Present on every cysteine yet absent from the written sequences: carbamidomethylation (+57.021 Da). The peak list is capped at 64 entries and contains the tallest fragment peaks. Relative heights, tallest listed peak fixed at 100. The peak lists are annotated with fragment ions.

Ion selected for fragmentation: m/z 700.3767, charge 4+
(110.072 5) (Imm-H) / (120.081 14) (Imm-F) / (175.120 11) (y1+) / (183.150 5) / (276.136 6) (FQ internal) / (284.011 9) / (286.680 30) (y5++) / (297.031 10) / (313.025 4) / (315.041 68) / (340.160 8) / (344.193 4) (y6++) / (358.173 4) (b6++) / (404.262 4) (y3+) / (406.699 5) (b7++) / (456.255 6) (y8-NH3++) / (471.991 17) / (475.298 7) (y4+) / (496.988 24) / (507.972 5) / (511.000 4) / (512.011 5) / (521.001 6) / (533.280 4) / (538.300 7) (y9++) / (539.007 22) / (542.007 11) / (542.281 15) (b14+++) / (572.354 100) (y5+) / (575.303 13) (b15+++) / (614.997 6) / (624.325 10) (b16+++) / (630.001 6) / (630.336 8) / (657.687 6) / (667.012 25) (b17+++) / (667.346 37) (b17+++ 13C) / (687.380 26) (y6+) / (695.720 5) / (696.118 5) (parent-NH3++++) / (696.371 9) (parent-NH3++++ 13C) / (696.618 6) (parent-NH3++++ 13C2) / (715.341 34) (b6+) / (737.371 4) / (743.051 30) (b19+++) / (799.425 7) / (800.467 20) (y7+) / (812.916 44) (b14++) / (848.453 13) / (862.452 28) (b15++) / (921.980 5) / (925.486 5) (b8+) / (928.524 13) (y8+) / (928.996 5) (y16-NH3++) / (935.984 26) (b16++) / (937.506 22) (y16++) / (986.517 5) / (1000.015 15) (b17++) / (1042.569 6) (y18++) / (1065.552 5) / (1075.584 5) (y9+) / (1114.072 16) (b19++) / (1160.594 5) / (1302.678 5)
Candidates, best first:
  (+42.01)-STAREQPIFSTRAHVFQIDPATKR, probability 99%
Mods: acetylation on the N-terminus; Elemental formula: C123H196N38O37; Theoretical neutral mass: 2797.4624 Da; Bonds covered: 12 of 23; From protein: Homer protein homolog 3 (HOMER3, Q9NSC5); Neutral mass: 2797.478 Da

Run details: The sample under study is from Homo sapiens. Digestion protease: trypsin. Dissociation method: HCD.